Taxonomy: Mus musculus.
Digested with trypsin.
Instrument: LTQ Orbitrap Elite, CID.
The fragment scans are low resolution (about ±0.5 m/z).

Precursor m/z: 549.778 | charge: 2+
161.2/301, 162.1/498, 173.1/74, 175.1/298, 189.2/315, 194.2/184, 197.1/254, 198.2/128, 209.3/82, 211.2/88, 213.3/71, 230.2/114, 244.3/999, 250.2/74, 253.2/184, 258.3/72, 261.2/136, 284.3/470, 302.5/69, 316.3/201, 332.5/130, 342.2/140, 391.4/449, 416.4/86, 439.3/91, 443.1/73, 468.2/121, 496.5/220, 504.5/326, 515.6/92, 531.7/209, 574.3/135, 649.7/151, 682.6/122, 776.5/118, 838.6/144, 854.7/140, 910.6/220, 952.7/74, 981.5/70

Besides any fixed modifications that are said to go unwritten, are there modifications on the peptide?
No.

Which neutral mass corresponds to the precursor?
That works out to 1097.541 Da: (m/z − 1.00728) × 2.

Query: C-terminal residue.
K = lysine.

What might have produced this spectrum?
{"TSLDYQFPK": 0.98}

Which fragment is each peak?
244.3 (y2), 391.4 (y3), 910.6 (y7), 189.2 (b2), 302.5 (b3), 952.7 (b8), 284.3 (b3-H2O), 161.2 (a2)

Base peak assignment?
Peak at m/z 244.3, assigned y2: the last 2 residues (PK), charge 1+.

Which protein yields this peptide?
Fibrous sheath-interacting protein 2 (Fsip2, A2ARZ3), residues 626 to 634.